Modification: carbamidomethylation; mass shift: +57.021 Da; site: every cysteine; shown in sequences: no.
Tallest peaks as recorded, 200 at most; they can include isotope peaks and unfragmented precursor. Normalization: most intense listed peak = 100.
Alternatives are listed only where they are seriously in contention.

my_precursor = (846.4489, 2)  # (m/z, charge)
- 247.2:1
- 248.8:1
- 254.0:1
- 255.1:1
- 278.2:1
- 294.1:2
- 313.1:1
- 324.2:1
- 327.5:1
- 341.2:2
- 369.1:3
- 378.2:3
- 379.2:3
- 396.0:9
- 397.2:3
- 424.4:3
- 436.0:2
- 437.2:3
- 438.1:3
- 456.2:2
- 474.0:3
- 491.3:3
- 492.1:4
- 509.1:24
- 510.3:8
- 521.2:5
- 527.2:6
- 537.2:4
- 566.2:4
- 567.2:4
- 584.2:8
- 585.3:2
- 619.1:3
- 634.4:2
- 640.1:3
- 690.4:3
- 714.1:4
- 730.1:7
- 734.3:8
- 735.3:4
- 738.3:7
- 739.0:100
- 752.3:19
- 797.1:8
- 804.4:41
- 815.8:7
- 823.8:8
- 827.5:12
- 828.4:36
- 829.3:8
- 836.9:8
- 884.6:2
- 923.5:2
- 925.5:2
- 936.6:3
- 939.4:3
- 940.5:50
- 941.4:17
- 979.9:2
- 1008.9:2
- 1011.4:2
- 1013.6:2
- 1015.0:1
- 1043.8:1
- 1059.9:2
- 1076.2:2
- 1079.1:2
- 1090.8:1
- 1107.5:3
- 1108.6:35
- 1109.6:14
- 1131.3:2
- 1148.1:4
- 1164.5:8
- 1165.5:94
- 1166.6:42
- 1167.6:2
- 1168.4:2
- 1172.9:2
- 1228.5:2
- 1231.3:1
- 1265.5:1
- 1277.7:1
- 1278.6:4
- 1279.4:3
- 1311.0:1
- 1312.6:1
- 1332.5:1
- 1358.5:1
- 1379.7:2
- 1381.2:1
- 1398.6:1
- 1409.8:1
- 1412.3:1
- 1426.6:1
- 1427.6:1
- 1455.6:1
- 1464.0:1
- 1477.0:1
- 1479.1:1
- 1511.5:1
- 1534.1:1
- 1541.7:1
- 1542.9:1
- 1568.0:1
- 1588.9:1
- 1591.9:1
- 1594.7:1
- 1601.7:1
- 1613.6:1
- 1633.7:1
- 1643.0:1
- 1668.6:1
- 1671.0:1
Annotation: 521.2 = y5 | 940.5 = y9 | 1108.6 = y11 | 1165.5 = y12 | 1278.6 = y13 | 1379.7 = y14 | 690.4 = y14^2 | 739.0 = y15^2 | 527.2 = b5 | 584.2 = b6 | 752.3 = b8 | 923.5 = y9-17 | 396.0 = b4-18 | 509.1 = b5-18 | 566.2 = b6-18 | 567.2 = b6-17 | 734.3 = b8-18 | 585.3 = b6 13C | 941.4 = y9 13C | 1109.6 = y11 13C | 1166.6 = y12 13C
Match: TNPTIGPAPPPQGPTDK[Label:2H(4)]
Match probability: 99%
Modified residues: a SILAC label on K17
Molecular formula: C74H114[2H]4N20O25
Monoisotopic mass: 1690.8828 Da
Mass error: +0.3 ppm
Cleavages seen: 7 of 16
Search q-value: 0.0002
Source protein: SLIT-ROBO Rho GTPase-activating protein 1 (SRGAP1, Q7Z6B7)
Location: 1065-1081

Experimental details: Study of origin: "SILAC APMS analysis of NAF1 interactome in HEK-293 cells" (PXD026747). The sample derives from Homo sapiens. The digestion used trypsin. The experiment used LTQ Orbitrap Elite as its mass spectrometer. Fragments were measured at unit resolution, so match them within 0.5 m/z.